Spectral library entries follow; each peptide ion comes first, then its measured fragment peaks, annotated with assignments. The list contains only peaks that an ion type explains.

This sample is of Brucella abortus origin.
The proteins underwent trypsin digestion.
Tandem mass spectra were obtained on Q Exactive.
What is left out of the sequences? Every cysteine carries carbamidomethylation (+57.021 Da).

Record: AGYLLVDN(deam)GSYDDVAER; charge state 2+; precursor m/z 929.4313
136.076 49 imm. Y
175.119 6 y1
227.176 6 int LL
292.130 67 b3
334.177 9 int GYL
375.201 4 y3
377.220 28 a4
405.211 37 b4
474.268 18 y4
490.303 18 a5
518.299 18 b5
589.294 20 y5
617.370 5 b6
867.390 6 y7
954.415 15 y8
1011.444 48 y9
1126.469 63 y10
1223.490 7 y11-H2O
1241.494 100 y11
1340.561 65 y12
1453.652 30 y13
How sure: 99%